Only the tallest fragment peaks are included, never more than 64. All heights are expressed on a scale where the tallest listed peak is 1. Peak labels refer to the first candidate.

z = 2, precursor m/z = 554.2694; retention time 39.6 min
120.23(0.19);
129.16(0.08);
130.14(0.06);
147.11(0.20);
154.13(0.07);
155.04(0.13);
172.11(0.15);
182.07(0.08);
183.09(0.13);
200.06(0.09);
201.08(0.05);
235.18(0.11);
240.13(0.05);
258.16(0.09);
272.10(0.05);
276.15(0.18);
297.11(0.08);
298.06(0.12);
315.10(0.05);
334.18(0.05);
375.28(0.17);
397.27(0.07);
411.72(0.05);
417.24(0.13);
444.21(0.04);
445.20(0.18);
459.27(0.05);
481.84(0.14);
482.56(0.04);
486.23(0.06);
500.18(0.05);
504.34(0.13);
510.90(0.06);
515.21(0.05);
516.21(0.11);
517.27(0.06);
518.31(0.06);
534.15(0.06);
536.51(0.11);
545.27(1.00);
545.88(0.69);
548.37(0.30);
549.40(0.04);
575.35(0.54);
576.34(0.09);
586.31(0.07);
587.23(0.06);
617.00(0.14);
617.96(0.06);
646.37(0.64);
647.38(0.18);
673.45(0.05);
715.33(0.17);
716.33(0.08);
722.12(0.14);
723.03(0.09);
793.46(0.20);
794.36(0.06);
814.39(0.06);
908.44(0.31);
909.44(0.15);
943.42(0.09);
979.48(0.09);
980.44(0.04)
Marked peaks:
147.11,y_1 +K
276.15,y_2 +E
375.28,y_3 +V
504.34,y_4 +E
575.35,y_5 +A
646.37,y_6 +A
793.46,y_7 +F
397.27,y_7++
908.44,y_8 +D
979.48,y_9 +A
200.06,b_2 +QA
315.10,b_3 +D
129.16,y_1-H2O
258.16,y_2-H2O
486.23,y_4-H2O
182.07,b_2-H2O
183.09,b_2-NH3
297.11,b_3-H2O
298.06,b_3-NH3
444.21,b_4-H2O
445.20,b_4-NH3
515.21,b_5-H2O
516.21,b_5-NH3
586.31,b_6-H2O
715.33,b_7-H2O
814.39,b_8-H2O
943.42,b_9-H2O
172.11,a_2
545.27,precursor-H2O++
120.23,imm(F)
576.34,y_5 iso1
647.38,y_6 iso1
794.36,y_7 iso1
909.44,y_8 iso1
980.44,y_9 iso1
Best hit: QADFAAEVEK
Confidence in the match: very strong
Error: -0.1 ppm; Explained intensity: 66%; Backbone bonds with an ion: 9 of 9; Order not fixed by the main ion series: none

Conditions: Cleavage enzyme: trypsin. Fragmentation by HCD; spectra measured on Orbitrap Fusion. Fragment masses are of low resolution, good to about 0.5 m/z.